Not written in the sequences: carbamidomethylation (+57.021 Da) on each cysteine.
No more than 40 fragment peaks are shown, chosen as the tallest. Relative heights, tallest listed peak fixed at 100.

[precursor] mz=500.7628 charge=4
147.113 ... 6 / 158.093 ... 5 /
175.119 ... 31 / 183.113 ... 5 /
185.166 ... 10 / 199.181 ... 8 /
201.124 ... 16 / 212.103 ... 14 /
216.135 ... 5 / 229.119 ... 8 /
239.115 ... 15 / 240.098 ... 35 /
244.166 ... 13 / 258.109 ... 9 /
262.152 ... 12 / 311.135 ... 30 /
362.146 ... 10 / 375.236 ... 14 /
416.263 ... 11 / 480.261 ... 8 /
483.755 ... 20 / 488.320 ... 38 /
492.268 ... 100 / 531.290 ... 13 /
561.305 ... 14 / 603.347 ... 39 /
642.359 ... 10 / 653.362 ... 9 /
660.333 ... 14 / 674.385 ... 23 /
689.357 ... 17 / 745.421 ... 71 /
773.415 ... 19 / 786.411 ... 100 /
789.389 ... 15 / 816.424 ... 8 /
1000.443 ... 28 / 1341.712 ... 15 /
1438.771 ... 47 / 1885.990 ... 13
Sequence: GGPNVHPPAATSKPSADQIR (0.90)
Cleavages seen: 9 of 19
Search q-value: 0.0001
From protein: PHD finger protein 3 (Phf3, B2RQG2)
Organism: Mus musculus
Neutral mass: 1999.022 Da
Peak identities: 786.411 y7, 492.268 y9-H2O++, 1438.771 y14, 175.119 y1, 689.357 y6, 1341.712 y13, 212.103 b3, 1885.990 y18, 531.290 y4, 416.263 y3, 480.261 y14+++, 216.135 int SK, 158.093 y1-NH3

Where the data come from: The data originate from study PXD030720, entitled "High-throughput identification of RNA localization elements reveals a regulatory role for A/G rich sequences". The biological material was derived from Mus musculus. Conditions of this sample: material: RNA pull-down eluate from differentiated neuronal cell lysate; extract: desthiobiotinylated RNA affinity purification. Peptides were generated by digestion with trypsin. MS/MS acquired on Q Exactive HF. Processing: isotope clusters collapsed and converted to charge 1; other peaks left as measured.